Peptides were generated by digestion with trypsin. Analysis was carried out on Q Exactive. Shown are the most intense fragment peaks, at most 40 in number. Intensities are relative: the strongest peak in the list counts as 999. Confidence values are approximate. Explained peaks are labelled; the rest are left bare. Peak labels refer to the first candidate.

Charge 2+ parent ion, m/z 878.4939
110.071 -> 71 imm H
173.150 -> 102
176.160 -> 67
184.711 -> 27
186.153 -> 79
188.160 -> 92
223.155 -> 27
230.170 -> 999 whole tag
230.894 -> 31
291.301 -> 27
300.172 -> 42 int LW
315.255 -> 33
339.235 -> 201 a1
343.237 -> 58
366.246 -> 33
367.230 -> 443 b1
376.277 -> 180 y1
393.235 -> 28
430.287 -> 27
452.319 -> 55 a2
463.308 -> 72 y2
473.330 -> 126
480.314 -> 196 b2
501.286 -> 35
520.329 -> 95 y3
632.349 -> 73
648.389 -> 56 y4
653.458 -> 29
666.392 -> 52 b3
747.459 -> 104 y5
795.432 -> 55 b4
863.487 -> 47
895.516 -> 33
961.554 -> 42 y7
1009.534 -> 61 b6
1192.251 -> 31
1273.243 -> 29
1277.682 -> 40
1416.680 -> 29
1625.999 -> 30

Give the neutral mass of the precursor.
From (m/z − 1.00728) × 2 we get 1754.973 Da.

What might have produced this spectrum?
* [TMT6plex]-HLWEVDVQGSK[TMT6plex], high, 99%

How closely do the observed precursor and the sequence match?
The calculated m/z comes out at 878.4933, for an error of +0.6 ppm.

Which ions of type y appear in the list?
y1, y2, y3, y4, y5 and y7.

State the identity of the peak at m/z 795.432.
Peak m/z 795.432 -> b4: the first 4 residues (HLWE), charge 1+.

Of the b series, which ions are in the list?
b1, b2, b3, b4 and b6.